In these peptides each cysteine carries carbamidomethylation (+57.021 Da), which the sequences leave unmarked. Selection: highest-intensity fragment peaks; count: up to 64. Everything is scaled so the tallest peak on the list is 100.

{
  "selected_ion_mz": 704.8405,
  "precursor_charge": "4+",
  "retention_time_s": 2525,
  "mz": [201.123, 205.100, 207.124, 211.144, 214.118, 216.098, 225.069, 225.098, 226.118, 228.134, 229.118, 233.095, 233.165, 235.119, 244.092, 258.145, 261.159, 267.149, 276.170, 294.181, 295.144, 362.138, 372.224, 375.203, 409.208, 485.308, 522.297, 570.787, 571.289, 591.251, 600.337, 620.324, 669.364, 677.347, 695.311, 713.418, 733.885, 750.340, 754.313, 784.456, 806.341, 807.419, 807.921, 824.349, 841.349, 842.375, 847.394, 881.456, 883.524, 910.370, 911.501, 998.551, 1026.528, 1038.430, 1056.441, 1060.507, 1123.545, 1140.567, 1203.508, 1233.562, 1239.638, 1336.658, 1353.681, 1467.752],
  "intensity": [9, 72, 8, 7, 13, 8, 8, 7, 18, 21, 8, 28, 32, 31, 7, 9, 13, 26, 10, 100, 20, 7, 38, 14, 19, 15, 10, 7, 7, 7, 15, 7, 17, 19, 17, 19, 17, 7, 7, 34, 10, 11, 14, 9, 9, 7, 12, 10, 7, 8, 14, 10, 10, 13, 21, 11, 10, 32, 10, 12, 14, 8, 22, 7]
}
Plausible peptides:
#1 TMEPHSASSQFFINVNDNKFLDFK | 0.99
Chemical formula: C127H186N32O39S
Monoisotopic mass: 2815.3276 Da
Explained intensity: 71%
Backbone bonds with an ion: 16 of 23
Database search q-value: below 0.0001
Source protein: Peptidyl-prolyl cis-trans isomerase (ppiB, B6EH42)
Protein positions: 88-111
Species: Aliivibrio salmonicida
Precursor neutral mass: 2815.333 Da
Order not shown by the fragments: T1-M2, P4-A7, S9-Q10, N18-K19, F23-K24
Assigned peaks: 294.181 y2, 409.208 y3, 522.297 y4, 669.364 y5, 911.501 y7, 1026.528 y8, 1140.567 y9, 570.787 y9++, 1239.638 y10, 620.324 y10++, 1353.681 y11, 677.347 y11++, 733.885 y12++, 807.419 y13++, 233.095 b2, 362.138 b3, 754.313 b7, 841.349 b8, 1056.441 b10, 1203.508 b11, 276.170 y2-H2O, 1123.545 y9-NH3, 1336.658 y11-NH3, 910.370 b9-H2O, 1038.430 b10-H2O, 205.100 a2, 201.123 int(LD-CO), 207.124 int(PH-CO), 214.118 int(NV), 216.098 int(SQ), 225.098 int(HS), 228.134 int(IN), 229.118 int(LD), 233.165 int(FI-CO), 235.119 int(PH), 261.159 int(FI), 267.149 int(FF-CO), 295.144 int(FF), 375.203 int(FIN), 571.289 y9++ M+1, 807.921 y13++ M+1

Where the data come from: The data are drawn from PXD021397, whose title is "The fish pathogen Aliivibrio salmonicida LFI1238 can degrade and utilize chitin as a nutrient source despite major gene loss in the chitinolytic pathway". Organism(s): Aliivibrio salmonicida LFI1238. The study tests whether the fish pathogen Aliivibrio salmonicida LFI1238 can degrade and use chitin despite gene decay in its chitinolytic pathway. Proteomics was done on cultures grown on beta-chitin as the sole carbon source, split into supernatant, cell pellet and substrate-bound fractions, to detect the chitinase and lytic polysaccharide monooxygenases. The sample: strain: LFI1238; medium: minimal medium with 1% beta-chitin as sole carbon source; time: mid-exponential phase. The digestion used trypsin. Instrument used: Q Exactive. Fragmentation used: HCD.